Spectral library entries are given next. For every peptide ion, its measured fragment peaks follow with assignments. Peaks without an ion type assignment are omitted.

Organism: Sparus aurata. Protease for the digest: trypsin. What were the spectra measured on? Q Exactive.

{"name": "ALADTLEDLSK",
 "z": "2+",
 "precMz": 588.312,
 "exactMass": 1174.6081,
 "peak_mz": [84.045, 84.081, 86.097, 88.039, 102.055, 129.102, 130.086, 147.112, 157.133, 159.076, 183.112, 185.127, 187.070, 187.143, 197.127, 201.122, 215.138, 217.081, 229.117, 234.143, 243.133, 256.164, 270.107, 288.117, 300.154, 312.153, 330.164, 347.227, 358.158, 401.200, 451.725, 459.206, 462.253, 487.243, 573.286, 591.295, 704.378, 805.425, 902.442, 920.451, 973.477, 991.488],
 "y": [30, 51, 800, 27, 21, 60, 31, 77, 999, 26, 24, 527, 35, 29, 22, 69, 34, 26, 20, 82, 19, 52, 25, 57, 27, 21, 18, 84, 38, 19, 19, 37, 102, 18, 18, 117, 89, 123, 21, 163, 41, 336],
 "ann": ["E-H2O immonium", "K-NH3 immonium", "L/I immonium", "D immonium", "E immonium", "y1-H2O", "y1-NH3", "y1", "a2", "int(AD-CO)", "int(LS-H2O)", "b2", "int(AD)", "int(TL-CO)", "int(TL-H2O)", "int(LS)", "int(TL)", "int(DT)", "int(DL)", "y2", "int(LE)", "b3", "int(ADT-H2O)", "int(ADT)", "int(LAD)", "int(DTL-H2O)", "int(DTL)", "y3", "int(LED)", "int(LADT)", "y8-H2O²⁺", "int(DTLE)", "y4", "y9-H2O²⁺", "y5-H2O", "y5", "y6", "y7", "y8-H2O", "y8", "y9-H2O", "y9"]}
Certainty: 99%